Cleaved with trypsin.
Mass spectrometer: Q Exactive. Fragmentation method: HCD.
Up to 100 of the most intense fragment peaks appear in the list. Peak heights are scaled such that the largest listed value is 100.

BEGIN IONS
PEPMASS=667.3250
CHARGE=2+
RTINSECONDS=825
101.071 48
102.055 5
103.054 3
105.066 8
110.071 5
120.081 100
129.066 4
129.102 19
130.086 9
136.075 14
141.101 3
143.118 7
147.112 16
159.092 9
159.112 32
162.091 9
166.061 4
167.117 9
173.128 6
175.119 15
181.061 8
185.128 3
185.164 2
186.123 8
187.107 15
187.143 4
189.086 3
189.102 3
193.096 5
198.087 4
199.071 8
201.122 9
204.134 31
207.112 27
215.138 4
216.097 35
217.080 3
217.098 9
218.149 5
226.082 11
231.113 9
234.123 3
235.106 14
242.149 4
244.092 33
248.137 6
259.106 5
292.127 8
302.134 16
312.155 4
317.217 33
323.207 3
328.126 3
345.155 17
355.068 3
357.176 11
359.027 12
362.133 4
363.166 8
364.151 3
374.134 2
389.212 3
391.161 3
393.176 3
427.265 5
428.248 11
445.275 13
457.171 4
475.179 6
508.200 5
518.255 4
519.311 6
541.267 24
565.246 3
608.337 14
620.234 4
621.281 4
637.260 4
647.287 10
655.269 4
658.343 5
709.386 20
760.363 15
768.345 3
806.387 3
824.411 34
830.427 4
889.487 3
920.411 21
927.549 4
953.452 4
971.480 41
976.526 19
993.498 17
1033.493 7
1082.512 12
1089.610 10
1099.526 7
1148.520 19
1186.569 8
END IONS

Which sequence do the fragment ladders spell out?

The precursor at m/z 667.3250 with charge 2+ has a neutral mass of 1332.635 Da.

y ions in order from the C-terminus, measured from water plus a proton (19.018):
y1 147.112: +128.094 = K
y2 204.134: +57.022 = G
y3 317.217: +113.083 = L/I
y4 445.275: +128.058 = Q
y5 608.337: +163.062 = Y
y6 709.386: +101.049 = T
y7 824.411: +115.025 = D
y8 971.480: +147.069 = F
y10 1186.569: +215.089 = possibly N + T, or Q + S (order not shown)
The whole peptide (MH+) lies 147.07 above the last y ion, matching F

Reading from the N-terminal end, the b series starts at a proton (1.007):
b2 235.106: +234.099 = possibly A + Y, or F + S, or H + P (order not shown)
b3 363.166: +128.060 = Q

The complement of y 1186.569 lies 87.02 from b 235.106: S

Peptide match FSQFDTYQLGK; calc. mass 1332.635 Da. Caveat: nothing in these steps tells L from I.

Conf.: 99%
Fragment annotation: 101.071 -> Imm-Q, 120.081 -> Imm-F, 129.102 -> y_1-H2O, 130.086 -> y_1-NH3, 136.075 -> Imm-Y, 147.112 -> y_1, 186.123 -> y_2-H2O, 187.107 -> y_2-NH3, 189.086 -> internal-DT-CO, 198.087 -> internal-SQ-H2O, 199.071 -> internal-DT-H2O, 204.134 -> y_2, 207.112 -> a_2, 216.097 -> internal-SQ, 217.080 -> internal-DT, 217.098 -> b_2-H2O, 235.106 -> b_2, 242.149 -> internal-QL, 292.127 -> internal-YQ, 317.217 -> y_3, 345.155 -> b_3-H2O, 363.166 -> b_3, 364.151 -> internal-FDT, 391.161 -> internal-QFD, 393.176 -> internal-TYQ, 427.265 -> y_4-H2O, 428.248 -> y_4-NH3, 445.275 -> y_4, 508.200 -> internal-DTYQ, 541.267 -> y_9-H2O^2, 608.337 -> y_5, 709.386 -> y_6, 824.411 -> y_7, 971.480 -> y_8, 1082.512 -> y_9-NH3, 1186.569 -> y_10